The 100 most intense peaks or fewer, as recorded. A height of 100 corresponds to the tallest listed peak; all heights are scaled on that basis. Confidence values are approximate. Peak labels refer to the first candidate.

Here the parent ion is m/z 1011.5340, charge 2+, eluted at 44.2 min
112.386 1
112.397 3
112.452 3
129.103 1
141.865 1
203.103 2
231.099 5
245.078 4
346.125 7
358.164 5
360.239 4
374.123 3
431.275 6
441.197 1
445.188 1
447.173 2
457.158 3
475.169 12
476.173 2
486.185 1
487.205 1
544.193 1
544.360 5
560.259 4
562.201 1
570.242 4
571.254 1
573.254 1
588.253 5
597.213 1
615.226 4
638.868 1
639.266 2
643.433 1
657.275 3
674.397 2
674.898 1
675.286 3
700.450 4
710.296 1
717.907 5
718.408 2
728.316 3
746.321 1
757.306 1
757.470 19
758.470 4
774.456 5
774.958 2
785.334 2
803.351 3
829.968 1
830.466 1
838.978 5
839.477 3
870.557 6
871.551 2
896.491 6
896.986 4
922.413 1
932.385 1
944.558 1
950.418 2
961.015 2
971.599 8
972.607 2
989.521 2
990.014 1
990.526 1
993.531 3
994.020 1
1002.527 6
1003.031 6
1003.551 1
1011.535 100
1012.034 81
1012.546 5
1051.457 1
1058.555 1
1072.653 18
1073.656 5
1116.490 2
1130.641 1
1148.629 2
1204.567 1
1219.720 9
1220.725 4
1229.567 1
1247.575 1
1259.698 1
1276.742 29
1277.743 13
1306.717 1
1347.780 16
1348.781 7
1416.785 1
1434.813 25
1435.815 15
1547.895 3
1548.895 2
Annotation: 129.103 y(1)-H2O+; 203.103 a(2)+; 231.099 b(2)+; 245.078 internal ED; 346.125 b(3)+; 358.164 internal DEL; 360.239 y(3)+; 374.123 internal EDE; 431.275 y(4)+; 447.173 a(4)+; 457.158 b(4)-H2O+; 475.169 b(4)+; 476.173 b(4)+ iso1; 487.205 internal EDEL; 544.360 y(5)+; 560.259 a(5)+; 570.242 b(5)-H2O+; 588.253 b(5)+; 638.868 y(13)++; 643.433 y(6)+; 657.275 b(6)-H2O+; 674.397 y(14)++; 674.898 y(14)++ iso1; 675.286 b(6)+; 700.450 y(7)+; 717.907 y(15)++; 718.408 y(15)++ iso1; 728.316 b(7)-H2O+; 746.321 b(7)+; 757.470 y(8)+; 758.470 y(8)+ iso1; 774.456 y(16)++; 774.958 y(16)++ iso1; 785.334 b(8)-H2O+; 803.351 b(8)+; 829.968 y(17)-H2O++; 830.466 y(17)-H2O++ iso1; 838.978 y(17)++; 839.477 y(17)++ iso1; 870.557 y(9)+; 896.491 y(18)++; 896.986 y(18)++ iso1; 922.413 a(9)+; 950.418 b(9)+; 961.015 y(19)++; 971.599 y(10)+; 972.607 y(10)+ iso1; 1002.527 parent-H2O++; 1003.031 parent-H2O++ iso1; 1011.535 parent++; 1012.034 parent++ iso1; 1051.457 b(10)+; 1072.653 y(11)+; 1073.656 y(11)+ iso1; 1219.720 y(12)+; 1220.725 y(12)+ iso1; 1247.575 b(12)-H2O+; 1259.698 y(13)-NH3+; 1276.742 y(13)+; 1277.743 y(13)+ iso1; 1347.780 y(14)+; 1348.781 y(14)+ iso1; 1416.785 y(15)-H2O+; 1434.813 y(15)+; 1435.815 y(15)+ iso1; 1547.895 y(16)+; 1548.895 y(16)+ iso1
Call: TEDELSAGFTTIGGVLAGRK [high]
Formula: C87H144N24O31 | Calculated mass: 2021.0429 Da | Precursor mass error: +5.2 ppm | From protein: Ferredoxin oxidoreductase (GFC01_08280, A0A6N7IS17) | Position in protein: 61-80 | Neutral mass: 2021.053 Da | Termini: one end was not made by the enzyme | Order taken from the database: G18-K20

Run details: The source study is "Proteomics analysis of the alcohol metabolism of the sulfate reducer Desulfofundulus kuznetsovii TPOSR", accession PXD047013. Material from Desulfofundulus sp. TPOSR was analysed. Experimental condition: strain: TPOSR (DSM 110707); genome: GCF_011393055.1; material: cells; treatment: lactate (20 mM) as electron donor; time: mid-exponential phase. The proteins were cleaved with trypsin. Fragmentation by HCD; spectra measured on Orbitrap Exploris 480.